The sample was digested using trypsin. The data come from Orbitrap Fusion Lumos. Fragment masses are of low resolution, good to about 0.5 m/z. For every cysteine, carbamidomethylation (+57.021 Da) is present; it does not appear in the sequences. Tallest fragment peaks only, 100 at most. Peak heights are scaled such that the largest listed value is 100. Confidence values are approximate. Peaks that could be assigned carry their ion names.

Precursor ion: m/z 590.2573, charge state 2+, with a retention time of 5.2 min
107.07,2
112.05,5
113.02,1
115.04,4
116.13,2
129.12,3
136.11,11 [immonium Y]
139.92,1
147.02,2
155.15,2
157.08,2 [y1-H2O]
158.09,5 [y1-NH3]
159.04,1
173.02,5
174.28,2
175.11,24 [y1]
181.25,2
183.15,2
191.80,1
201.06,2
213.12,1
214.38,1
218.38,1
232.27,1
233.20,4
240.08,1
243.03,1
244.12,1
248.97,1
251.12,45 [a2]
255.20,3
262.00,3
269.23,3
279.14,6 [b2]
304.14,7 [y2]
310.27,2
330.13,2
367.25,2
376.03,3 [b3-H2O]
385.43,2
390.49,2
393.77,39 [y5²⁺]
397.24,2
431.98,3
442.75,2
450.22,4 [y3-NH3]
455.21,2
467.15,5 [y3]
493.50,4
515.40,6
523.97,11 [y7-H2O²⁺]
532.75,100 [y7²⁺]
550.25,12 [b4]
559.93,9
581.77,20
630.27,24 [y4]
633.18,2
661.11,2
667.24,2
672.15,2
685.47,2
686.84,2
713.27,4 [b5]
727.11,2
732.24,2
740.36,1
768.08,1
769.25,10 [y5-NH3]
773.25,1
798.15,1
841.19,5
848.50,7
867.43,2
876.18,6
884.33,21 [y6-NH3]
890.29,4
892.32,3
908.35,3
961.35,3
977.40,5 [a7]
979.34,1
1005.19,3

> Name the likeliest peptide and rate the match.
DYDRYYER
Match confidence: high